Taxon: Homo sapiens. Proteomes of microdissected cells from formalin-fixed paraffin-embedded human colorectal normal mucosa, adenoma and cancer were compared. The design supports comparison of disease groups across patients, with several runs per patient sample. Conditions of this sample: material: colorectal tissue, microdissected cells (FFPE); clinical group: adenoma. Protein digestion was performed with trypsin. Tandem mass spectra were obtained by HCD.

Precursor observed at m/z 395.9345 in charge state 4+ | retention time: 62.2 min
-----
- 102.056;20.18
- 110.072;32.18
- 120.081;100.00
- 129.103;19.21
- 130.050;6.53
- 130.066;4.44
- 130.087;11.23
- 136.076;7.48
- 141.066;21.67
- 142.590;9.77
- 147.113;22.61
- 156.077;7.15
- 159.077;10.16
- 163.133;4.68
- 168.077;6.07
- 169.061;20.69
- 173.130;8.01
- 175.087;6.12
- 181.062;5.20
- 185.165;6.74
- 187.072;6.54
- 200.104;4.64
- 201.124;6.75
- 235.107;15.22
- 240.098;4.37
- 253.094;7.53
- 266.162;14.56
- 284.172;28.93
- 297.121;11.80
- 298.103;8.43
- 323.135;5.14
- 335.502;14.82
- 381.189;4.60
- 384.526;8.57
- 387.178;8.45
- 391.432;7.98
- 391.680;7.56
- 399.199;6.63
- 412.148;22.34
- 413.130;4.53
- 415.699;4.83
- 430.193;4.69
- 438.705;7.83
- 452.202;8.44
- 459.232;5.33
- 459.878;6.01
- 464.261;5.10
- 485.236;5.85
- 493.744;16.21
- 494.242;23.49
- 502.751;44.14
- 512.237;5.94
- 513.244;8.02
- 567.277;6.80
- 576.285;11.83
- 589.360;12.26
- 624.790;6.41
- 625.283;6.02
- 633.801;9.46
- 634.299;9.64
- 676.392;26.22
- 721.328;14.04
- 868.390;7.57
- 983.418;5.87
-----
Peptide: QGEDFSRTFNDHK
Reliability: 99%
Alternative assignments: nothing close
PTMs: none
Elemental formula: C67H97N21O24
Calculated monoisotopic mass: 1579.7015 Da
Intensity explained: 74%
Bond coverage: 8 of 12
Protein match: Golgi integral membrane protein 4 (GOLIM4, O00461)
Location: 142-154
Taxon: Homo sapiens
Residues the ladder does not order: Q1-E3, R7-F9
Fragment annotation:
* 102.056 = immonium E
* 110.072 = immonium H
* 120.081 = immonium F
* 129.103 = y1-H2O
* 130.087 = y1-NH3
* 142.590 = y2(2+)
* 147.113 = y1
* 159.077 = int GE-CO
* 168.077 = b2-H2O
* 169.061 = b2-NH3
* 187.072 = int GE
* 200.104 = y3(2+)
* 235.107 = int FS
* 253.094 = int DH
* 266.162 = y2-H2O
* 284.172 = y2
* 297.121 = b3-H2O
* 298.103 = b3-NH3
* 335.502 = y8(3+)
* 381.189 = y3-H2O
* 384.526 = y9(3+)
* 391.432 = precursor-H2O(4+)
* 391.680 = precursor-NH3(4+)
* 399.199 = y3
* 412.148 = b4-H2O
* 413.130 = b4-NH3
* 452.202 = b8-H2O(2+)
* 459.232 = y7(2+)
* 493.744 = y8-H2O(2+)
* 494.242 = y8-NH3(2+)
* 502.751 = y8(2+)
* 513.244 = y4
* 567.277 = y9-H2O(2+)
* 576.285 = y9(2+)
* 624.790 = y10-H2O(2+)
* 625.283 = y10-NH3(2+)
* 633.801 = y10(2+)
* 634.299 = y10(2+)+i